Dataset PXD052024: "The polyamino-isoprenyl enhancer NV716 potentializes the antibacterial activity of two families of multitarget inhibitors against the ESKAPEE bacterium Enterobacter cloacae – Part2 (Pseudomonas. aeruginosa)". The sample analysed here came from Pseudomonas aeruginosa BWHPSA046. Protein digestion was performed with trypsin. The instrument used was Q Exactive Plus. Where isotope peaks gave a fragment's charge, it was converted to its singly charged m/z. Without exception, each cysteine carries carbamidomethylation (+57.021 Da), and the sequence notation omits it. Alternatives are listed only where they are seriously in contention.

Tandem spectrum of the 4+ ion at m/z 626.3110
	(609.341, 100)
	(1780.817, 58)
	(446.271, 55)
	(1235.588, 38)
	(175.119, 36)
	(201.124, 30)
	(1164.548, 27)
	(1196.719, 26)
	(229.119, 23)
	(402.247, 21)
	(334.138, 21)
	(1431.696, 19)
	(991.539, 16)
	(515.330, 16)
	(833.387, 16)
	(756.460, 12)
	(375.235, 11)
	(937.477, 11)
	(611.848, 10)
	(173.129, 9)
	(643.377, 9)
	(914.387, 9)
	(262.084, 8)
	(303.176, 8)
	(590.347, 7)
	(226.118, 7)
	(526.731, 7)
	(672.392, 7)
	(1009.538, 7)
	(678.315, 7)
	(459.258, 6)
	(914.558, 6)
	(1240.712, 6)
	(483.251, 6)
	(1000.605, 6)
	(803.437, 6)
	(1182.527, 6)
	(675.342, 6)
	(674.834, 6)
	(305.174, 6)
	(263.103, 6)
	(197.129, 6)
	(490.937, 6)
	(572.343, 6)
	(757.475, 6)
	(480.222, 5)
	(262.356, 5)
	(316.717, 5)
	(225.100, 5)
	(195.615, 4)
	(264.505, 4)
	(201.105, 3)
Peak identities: TV-CO internal at 173.129; y1 at 175.119; TV internal at 201.124; DI internal at 229.119; y5²⁺ at 305.174; y3 at 375.235; y4 at 446.271; y5 at 609.341; b12²⁺ at 674.834; b12²⁺ 13C at 675.342; b15²⁺ at 833.387; b8 at 914.387; b10 at 1164.548; b11 at 1235.588; b13-H2O at 1431.696; b16 at 1780.817
ID: EYHGEGIQHIALTTDDIYATVR
Estimated confidence: high, 90%
Next best: nothing close
Mods: none
Mass error: -1.5 ppm
Cleavages seen: 10 of 21
Protein: 4-hydroxyphenylpyruvate dioxygenase (hpd, Q9I576)
Protein positions: 238-259
Organism: Pseudomonas aeruginosa
Precursor neutral mass: 2501.215 Da